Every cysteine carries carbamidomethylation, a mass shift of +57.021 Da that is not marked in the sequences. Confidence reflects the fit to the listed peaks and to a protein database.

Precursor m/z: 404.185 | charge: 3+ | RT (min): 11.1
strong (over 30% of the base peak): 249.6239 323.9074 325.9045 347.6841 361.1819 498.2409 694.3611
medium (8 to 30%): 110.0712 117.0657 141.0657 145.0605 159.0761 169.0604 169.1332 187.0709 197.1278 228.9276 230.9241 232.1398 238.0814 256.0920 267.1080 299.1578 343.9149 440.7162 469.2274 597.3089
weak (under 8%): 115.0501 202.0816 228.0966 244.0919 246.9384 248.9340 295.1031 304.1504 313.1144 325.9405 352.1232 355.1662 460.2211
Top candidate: EGSGGEPVHEGR 99%
Explained intensity: 72%; Bond coverage: 8 of 11; Precursor neutral mass: 1209.533 Da
Annotated peaks: 110.07 is immonium H | 115.05 is internal GG | 117.07 is internal GS-CO | 145.06 is internal GS | 159.08 is a2 | 169.06 is b2-H2O | 169.13 is internal PV-CO | 187.07 is b2 | 197.13 is internal PV | 202.08 is internal GSG | 232.14 is y2 | 244.09 is internal GGE | 249.62 is y4++ | 256.09 is b3-H2O | 267.11 is internal HE | 299.16 is y5++ | 313.11 is b4-H2O | 347.68 is y6++ | 361.18 is y3 | 440.72 is y8++ | 460.22 is y9-H2O++ | 469.23 is y9++ | 498.24 is y4 | 597.31 is y5 | 694.36 is y6

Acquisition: The sample: run type: standard. Fragmentation | HCD. The sample consists of synthetic peptides.